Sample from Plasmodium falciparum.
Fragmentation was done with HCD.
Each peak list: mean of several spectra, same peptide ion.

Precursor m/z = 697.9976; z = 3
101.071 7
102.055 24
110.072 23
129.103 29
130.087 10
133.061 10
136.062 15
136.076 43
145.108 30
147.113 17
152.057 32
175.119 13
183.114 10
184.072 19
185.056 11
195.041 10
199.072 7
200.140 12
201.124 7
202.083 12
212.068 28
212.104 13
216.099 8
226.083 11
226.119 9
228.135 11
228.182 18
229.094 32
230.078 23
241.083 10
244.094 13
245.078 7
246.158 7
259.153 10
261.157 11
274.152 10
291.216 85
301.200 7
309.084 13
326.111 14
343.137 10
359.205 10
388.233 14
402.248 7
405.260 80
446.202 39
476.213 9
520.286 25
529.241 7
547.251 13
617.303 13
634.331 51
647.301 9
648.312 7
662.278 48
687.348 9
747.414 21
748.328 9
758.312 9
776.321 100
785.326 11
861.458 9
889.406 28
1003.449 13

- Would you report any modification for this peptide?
  Yes. Modification entry: an iTRAQ 4-plex tag on the N-terminus and an iTRAQ 4-plex tag on K16.

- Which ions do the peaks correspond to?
  - y1 +K(+144.10), 291.216
- y2 +N, 405.260
- y3 +D, 520.286
- y4 +N, 634.331
- y5 +L, 747.414
- y6 +N, 861.458
- b1 +(+144.10)-E, 274.152
- b3 +GD, 446.202
- b4 +T, 547.251
- b5 +D, 662.278
- b6 +N, 776.321
- b7 +I, 889.406
- b8 +N, 1003.449
- y2-NH3, 388.233
- y4-NH3, 617.303
- b4-H2O, 529.241
- b6-H2O, 758.312
- a1, 246.158
- a6, 748.328
- NI-CO internal, 200.140
- DN-CO internal, 202.083
- NI internal, 228.135
- NN internal, 229.094
- DN internal, 230.078
- NNN internal, 343.137
- imm E, 102.055
- tag ion, 145.108

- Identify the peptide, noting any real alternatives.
  (+144.10)-EGDTDNINNNNLNDNK(+144.10) [secure]

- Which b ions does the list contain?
  b1, b3, b4, b5, b6, b7 and b8.